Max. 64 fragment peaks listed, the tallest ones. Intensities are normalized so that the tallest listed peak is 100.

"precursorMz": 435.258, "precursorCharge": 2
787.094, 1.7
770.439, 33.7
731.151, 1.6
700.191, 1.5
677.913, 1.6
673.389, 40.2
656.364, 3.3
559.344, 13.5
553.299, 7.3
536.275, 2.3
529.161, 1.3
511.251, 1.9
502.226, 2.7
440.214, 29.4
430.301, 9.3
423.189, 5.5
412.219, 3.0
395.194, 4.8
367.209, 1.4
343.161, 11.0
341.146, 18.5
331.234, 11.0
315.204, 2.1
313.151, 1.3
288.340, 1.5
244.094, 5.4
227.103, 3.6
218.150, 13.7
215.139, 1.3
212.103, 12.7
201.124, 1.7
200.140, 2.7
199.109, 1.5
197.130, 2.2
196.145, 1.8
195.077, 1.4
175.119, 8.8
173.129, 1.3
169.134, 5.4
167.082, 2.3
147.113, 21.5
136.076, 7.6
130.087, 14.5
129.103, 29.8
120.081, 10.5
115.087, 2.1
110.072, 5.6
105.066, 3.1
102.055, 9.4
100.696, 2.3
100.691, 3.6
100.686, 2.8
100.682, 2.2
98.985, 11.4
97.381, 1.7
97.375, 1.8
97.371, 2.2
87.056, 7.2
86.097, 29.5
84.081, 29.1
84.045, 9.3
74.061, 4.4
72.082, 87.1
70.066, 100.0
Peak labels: immonium P at 70.07, immonium V at 72.08, y_6 at 673.39, y_7 at 770.44, y_1-H2O at 129.10, immonium L/I at 86.10, b_4 at 440.21, immonium K-NH3 at 84.08, y_1 at 147.11, internal PNE at 341.15, y_1-NH3 at 130.09, y_2 at 218.15, y_5 at 559.34, internal PN at 212.10, y_3 at 331.23, internal NEV at 343.16, immonium E at 102.06, y_4 at 430.30, immonium E-H2O at 84.05, internal PNEVI at 553.30, immonium N at 87.06, b_4-NH3 at 423.19, internal NE at 244.09, a_2 at 169.13, y_6-NH3 at 656.36, a_4 at 412.22, y_2-H2O at 200.14, b_2 at 197.13, y_2-NH3 at 201.12
Putative IDs:
  VPNEVIAK	99%
Molecular formula: C39H68N10O12
Calculated monoisotopic mass: 868.5018 Da
Intensity explained: 84%
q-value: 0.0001
Order not shown by the fragments: none

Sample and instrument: The sample material stems from Schistosoma mansoni. Sample conditions: material: esophageal fragment; time: adult, 45 days after mouse infection. The peptides result from digestion with trypsin.